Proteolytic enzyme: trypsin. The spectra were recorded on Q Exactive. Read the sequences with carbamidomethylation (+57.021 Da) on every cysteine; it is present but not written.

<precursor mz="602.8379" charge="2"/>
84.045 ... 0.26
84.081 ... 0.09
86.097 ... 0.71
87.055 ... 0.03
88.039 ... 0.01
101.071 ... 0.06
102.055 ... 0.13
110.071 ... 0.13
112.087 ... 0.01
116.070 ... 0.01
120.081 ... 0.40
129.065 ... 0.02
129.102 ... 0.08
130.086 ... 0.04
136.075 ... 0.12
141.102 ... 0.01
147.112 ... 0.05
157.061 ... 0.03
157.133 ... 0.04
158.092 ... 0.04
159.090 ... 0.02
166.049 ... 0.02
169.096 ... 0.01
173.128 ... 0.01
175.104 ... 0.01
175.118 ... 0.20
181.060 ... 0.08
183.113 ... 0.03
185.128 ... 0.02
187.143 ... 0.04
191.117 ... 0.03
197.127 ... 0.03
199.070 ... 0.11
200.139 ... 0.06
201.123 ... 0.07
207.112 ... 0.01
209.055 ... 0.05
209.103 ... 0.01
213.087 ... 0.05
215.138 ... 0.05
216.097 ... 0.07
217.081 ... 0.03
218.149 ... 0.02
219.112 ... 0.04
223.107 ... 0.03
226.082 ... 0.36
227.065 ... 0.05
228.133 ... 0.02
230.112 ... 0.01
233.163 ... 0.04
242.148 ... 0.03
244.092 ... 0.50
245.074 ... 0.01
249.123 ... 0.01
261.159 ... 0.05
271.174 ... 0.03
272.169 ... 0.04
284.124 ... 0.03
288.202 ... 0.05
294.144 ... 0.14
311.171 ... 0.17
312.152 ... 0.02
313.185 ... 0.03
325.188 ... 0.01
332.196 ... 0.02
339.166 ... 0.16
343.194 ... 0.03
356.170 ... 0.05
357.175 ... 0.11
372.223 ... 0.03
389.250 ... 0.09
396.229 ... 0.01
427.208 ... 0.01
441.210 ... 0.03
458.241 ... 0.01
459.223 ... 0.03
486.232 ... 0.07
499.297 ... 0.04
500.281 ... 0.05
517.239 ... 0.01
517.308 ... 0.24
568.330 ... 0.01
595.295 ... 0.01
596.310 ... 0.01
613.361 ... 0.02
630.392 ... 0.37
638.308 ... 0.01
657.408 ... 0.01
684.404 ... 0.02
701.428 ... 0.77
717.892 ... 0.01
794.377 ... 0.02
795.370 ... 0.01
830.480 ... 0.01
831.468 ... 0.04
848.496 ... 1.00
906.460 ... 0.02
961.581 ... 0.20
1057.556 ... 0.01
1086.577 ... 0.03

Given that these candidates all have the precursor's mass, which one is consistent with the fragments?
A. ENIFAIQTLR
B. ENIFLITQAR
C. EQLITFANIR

ENIFAIQTLR, labeled A.

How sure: 99%
Peak annotations:
E-H2O immonium	84.045
L/I immonium	86.097
N immonium	87.055
Q immonium	101.071
a1	102.055
R-NH3 immonium	112.087
F immonium	120.081
internal AI-CO	157.133
y1-NH3	158.092
y1	175.118
internal AI	185.128
internal TL-CO	187.143
internal FA-CO	191.117
internal TL-H2O	197.127
internal NI-CO	200.139
internal TL	215.138
a2	216.097
internal FA	219.112
b2-H2O	226.082
b2-NH3	227.065
internal NI	228.133
internal QT	230.112
internal IF-CO	233.163
internal IQ	242.148
b2	244.092
internal IF	261.159
y2-NH3	271.174
y2	288.202
internal AIQ	313.185
internal IFA	332.196
b3-H2O	339.166
b3	357.175
y3-NH3	372.223
y3	389.250
b4-H2O	486.232
y4-H2O	499.297
y4-NH3	500.281
y4	517.308
y5-NH3	613.361
y5	630.392
y6-NH3	684.404
y6	701.428
y7-H2O	830.480
y7-NH3	831.468
y7	848.496
y8	961.581